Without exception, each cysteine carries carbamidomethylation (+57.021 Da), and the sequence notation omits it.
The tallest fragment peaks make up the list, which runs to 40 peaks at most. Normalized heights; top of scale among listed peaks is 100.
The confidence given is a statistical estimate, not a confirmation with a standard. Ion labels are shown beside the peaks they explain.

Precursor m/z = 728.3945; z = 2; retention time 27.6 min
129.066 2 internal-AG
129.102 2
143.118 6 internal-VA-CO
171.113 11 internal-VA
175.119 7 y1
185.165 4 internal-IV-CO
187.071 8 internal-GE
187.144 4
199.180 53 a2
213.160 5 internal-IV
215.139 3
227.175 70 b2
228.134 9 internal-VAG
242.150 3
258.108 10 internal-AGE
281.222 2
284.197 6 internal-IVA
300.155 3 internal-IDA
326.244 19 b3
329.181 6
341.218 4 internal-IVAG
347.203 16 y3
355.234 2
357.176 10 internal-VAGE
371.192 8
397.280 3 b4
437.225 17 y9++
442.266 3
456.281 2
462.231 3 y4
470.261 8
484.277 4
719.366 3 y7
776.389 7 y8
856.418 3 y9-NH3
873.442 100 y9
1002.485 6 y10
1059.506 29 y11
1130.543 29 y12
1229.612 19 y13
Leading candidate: IIVAGEPGGSIDATR - 99%
Mods: none | Molecular formula: C62H106N18O22 | Monoisotopic mass: 1454.7729 Da | Precursor error: +1.1 ppm | Share of listed intensity explained: 91% | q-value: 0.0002 | Protein match: Phenylacetate--CoA ligase (Cthe_2792, A3DJ62) | Precursor neutral mass: 1454.774 Da | Order taken from the database: G9-I11, A13-T14

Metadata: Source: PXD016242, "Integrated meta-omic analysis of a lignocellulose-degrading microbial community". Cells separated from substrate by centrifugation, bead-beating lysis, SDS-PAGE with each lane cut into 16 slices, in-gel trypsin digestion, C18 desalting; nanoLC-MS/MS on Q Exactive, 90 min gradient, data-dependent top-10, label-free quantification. Experimental condition: organism: SEM1b microbial consortium (Ruminiclostridium thermocellum, Coprothermobacter proteolyticus, Methanothermobacter thermautotrophicus and others); material: cells from culture; medium: spruce cellulose medium; time: 23 h. Enzyme: trypsin. How were the spectra acquired? On Q Exactive, using HCD.